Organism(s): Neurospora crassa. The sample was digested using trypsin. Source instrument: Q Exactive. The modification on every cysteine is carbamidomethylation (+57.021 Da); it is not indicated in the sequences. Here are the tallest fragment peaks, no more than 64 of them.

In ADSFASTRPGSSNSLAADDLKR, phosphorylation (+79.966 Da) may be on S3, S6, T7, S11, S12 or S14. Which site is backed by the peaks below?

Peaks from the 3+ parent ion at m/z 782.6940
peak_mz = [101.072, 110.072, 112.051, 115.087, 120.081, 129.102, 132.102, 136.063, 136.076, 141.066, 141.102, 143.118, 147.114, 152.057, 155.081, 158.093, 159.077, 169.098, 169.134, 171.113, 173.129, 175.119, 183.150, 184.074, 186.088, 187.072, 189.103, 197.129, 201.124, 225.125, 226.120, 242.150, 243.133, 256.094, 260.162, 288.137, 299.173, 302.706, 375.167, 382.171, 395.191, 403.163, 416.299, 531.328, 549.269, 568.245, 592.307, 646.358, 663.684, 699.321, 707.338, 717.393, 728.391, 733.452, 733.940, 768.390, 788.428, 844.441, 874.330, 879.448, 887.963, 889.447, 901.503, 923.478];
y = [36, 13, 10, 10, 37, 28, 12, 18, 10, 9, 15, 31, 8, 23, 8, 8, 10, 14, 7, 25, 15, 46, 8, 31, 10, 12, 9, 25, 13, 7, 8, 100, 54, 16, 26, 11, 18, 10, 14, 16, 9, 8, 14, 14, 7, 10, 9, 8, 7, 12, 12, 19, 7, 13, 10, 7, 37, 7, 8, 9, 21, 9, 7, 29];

The site that agrees with y17^2+ at 887.963 and y18^2+ at 923.478 is S3 and not S6. Fits S3, not T7: y16^2+ at 844.441, y17^2+ at 887.963 and y18^2+ at 923.478. The observation of y16^2+ at 844.441, y17^2+ at 887.963 and y18^2+ at 923.478 is consistent with S3 and inconsistent with S11. ADS[Phospho]FASTRPGSSNSLAADDLKR, with S3 as the site.

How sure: 99%
Fragment ions: 120.081 [F immonium], 158.093 [y1-NH3], 159.077 [a2], 175.119 [y1], 187.072 [b2], 256.094 [b3-H3PO4], 403.163 [b4-H3PO4], 416.299 [y3], 531.328 [y4], 646.358 [y5], 717.393 [y6], 788.428 [y7], 844.441 [y16^2+], 879.448 [y17-NH3^2+], 887.963 [y17^2+], 901.503 [y8], 923.478 [y18^2+]